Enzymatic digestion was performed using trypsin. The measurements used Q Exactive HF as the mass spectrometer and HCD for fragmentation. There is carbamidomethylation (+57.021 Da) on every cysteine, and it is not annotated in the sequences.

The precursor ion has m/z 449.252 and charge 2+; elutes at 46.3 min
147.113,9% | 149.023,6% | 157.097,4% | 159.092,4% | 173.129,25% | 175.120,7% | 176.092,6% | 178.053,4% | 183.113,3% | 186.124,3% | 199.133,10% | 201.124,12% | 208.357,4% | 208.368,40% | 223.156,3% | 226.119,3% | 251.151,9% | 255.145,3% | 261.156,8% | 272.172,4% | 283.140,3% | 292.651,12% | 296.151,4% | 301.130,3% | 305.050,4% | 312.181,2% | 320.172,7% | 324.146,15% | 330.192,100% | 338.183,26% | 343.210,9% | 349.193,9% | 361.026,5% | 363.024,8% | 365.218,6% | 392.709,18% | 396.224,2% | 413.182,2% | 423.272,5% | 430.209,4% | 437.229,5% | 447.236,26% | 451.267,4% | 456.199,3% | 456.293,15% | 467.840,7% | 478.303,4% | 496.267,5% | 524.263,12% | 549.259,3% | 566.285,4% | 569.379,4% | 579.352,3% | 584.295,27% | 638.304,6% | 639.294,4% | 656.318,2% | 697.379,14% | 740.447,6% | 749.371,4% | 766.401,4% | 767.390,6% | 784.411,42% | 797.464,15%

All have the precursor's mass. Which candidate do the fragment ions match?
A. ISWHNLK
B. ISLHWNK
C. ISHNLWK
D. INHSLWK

Option B: ISLHWNK. Number of matched b and y ions: 8 for A, 11 for B, 7 for C and 3 for D.

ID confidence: 0.99
Peaks accounted for: 147.113 -> y(1), 261.156 -> y(2), 447.236 -> y(3), 584.295 -> y(4), 292.651 -> y(4)^2, 697.379 -> y(5), 349.193 -> y(5)^2, 784.411 -> y(6), 392.709 -> y(6)^2, 201.124 -> b(2), 451.267 -> b(4), 430.209 -> y(3)-NH3, 566.285 -> y(4)-H2O, 766.401 -> y(6)-H2O, 767.390 -> y(6)-NH3, 183.113 -> b(2)-H2O, 173.129 -> a(2), 423.272 -> a(4), 320.172 -> internal SLH-H2O, 338.183 -> internal SLH, 437.229 -> internal LHW, 524.263 -> internal SLHW, 159.092 -> W immonium